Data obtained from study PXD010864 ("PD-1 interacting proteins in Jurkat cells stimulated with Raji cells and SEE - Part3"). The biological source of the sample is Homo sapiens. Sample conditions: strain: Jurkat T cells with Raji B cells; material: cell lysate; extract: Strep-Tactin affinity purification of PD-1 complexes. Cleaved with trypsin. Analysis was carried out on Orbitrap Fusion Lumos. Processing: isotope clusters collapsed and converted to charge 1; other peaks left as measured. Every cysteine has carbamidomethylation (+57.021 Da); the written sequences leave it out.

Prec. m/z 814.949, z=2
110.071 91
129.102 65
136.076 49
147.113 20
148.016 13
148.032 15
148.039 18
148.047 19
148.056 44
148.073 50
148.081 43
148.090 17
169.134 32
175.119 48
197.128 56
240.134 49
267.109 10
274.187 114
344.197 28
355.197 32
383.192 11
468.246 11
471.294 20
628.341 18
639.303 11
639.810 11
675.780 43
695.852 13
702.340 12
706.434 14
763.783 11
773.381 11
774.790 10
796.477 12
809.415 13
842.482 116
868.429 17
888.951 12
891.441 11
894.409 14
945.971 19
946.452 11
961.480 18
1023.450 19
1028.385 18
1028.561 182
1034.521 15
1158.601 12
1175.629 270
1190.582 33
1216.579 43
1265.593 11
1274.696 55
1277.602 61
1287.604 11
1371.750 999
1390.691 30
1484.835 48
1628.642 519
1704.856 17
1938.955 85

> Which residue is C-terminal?
Lysine (K).

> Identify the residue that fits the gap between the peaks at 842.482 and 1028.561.
gap=186.079; residue=tryptophan (W); residue mass=186.079

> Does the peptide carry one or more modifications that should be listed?
None to report.

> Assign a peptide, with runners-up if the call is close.
  GSIPVFWSQRPNLK (99%)

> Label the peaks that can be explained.
* 129.102 = y1-H2O
* 147.113 = y1
* 169.134 = internal-PV-CO
* 197.128 = internal-PV
* 240.134 = b3-H2O
* 344.197 = internal-PVF
* 355.197 = b4
* 471.294 = y4
* 842.482 = y7
* 1028.561 = y8
* 1158.601 = b10
* 1175.629 = y9
* 1274.696 = y10
* 1371.750 = y11
* 1484.835 = y12

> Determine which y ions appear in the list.
y1, y4, y7, y8, y9, y10, y11 and y12.